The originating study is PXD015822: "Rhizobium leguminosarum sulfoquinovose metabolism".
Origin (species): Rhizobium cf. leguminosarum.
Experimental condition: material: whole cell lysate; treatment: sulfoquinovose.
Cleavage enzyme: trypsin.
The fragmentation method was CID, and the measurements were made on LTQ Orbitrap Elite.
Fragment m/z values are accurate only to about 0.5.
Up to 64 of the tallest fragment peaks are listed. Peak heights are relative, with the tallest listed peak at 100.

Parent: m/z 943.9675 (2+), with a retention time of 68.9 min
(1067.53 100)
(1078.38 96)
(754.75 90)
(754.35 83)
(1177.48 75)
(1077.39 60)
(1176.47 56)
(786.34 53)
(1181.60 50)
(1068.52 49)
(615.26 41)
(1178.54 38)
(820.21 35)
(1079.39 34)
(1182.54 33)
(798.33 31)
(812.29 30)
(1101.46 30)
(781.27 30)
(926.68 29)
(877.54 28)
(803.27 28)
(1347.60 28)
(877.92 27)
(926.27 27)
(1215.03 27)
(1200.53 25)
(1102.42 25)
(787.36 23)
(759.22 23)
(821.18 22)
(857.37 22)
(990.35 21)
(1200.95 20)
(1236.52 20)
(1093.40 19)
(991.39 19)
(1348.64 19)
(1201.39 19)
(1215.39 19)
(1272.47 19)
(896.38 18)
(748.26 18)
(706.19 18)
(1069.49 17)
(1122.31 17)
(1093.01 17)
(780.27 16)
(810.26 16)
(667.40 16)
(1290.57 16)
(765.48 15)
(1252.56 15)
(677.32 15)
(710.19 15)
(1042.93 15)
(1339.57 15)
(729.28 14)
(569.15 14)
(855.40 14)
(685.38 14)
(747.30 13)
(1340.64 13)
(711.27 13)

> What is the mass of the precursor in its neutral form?
1885.920 Da. Working: subtract the proton mass 1.00728 from the m/z, then multiply by 2.

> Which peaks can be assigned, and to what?
y5	615.26
y6 +N	729.28
y7 +G	786.34
y8 +A	857.37
y10 +PL	1067.53
y11 +N	1181.60
y12 +A	1252.56
y13 +S	1339.57
y15++ +PA	754.35
b7	706.19
b8 +N	820.21
b11 +PLA	1101.46
b13 +GN	1272.47
b8-NH3	803.27
y7 isotope	787.36
b8 isotope	821.18
y10 isotope	1068.52
b11 isotope	1102.42
y11 isotope	1182.54
y13 isotope	1340.64

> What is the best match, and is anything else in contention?
TYDPASANPLAGNPLETR
P(correct): 0.99

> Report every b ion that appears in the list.
b7, b8, b11 and b13.

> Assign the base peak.
The signal at m/z 1067.53 corresponds to y10, namely the last 10 residues (PLAGNPLETR), charge 1+.

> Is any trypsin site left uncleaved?
Missed sites: 0.

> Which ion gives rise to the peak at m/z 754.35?
Identity of m/z 754.35: y15++ - the last 15 residues (PASANPLAGNPLETR), charge 2+.